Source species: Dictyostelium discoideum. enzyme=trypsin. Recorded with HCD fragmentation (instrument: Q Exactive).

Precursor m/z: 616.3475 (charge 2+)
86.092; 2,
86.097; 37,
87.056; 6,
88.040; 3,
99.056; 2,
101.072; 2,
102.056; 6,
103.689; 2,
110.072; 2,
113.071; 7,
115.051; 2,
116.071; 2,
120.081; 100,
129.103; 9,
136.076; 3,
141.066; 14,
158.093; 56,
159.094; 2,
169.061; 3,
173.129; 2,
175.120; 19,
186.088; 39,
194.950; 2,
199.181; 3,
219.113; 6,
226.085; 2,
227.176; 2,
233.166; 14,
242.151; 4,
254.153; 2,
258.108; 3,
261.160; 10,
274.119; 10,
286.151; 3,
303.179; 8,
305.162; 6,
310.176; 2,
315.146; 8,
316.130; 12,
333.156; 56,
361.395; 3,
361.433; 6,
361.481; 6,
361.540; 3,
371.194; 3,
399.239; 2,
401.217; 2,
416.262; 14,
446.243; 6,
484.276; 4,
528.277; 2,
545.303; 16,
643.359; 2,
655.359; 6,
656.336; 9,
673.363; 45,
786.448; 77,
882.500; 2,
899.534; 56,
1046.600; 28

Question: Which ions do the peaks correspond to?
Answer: 175.12 y1 +R; 303.18 y2 +Q; 416.26 y3 +I; 545.30 y4 +E; 673.36 y5 +Q; 786.45 y6 +L; 899.53 y7 +L; 1046.60 y8 +F; 186.09 b2 +NA; 333.16 b3 +F; 446.24 b4 +L; 286.15 y2-17; 399.24 y3-17; 528.28 y4-17; 655.36 y5-18; 656.34 y5-17; 882.50 y7-17; 169.06 b2-17; 315.15 b3-18; 316.13 b3-17; 87.06 a1; 158.09 a2; 305.16 a3; 199.18 int(LL-28); 219.11 int(AF); 227.18 int(LL); 233.17 int(FL-28); 242.15 int(LQ); 258.11 int(QE); 261.16 int(FL); 371.19 int(LQE); 484.28 int(LLQE); 86.10 Imm-L/I; 101.07 Imm-Q; 102.06 Imm-E; 120.08 Imm-F

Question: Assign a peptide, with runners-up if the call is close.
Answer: NAFLLQEIQR
How sure: 0.99